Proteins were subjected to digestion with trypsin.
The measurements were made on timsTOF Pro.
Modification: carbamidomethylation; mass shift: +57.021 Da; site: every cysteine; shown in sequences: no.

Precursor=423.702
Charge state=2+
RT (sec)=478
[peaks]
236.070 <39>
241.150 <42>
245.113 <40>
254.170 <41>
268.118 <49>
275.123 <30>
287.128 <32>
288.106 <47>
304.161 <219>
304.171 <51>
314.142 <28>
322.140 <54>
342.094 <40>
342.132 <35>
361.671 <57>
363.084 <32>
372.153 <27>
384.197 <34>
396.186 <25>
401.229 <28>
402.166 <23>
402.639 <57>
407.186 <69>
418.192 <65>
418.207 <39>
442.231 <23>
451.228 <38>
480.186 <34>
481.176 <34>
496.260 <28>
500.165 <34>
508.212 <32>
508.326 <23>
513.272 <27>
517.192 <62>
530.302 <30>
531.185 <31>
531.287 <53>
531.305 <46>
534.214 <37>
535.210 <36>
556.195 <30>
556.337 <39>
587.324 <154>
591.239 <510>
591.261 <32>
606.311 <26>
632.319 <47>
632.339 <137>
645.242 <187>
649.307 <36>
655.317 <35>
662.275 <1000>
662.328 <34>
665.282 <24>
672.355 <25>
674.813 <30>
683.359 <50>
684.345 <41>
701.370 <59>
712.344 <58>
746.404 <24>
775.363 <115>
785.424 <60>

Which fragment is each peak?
{"304.161": "y2", "534.214": "y4", "591.239": "y5", "662.275": "y6", "775.363": "y7", "402.166": "y3-17", "517.192": "y4-17", "645.242": "y6-17"}

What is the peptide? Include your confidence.
ALAGDDER - 99%

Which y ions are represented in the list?
y2, y4, y5, y6 and y7.

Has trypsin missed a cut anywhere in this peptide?
No missed sites.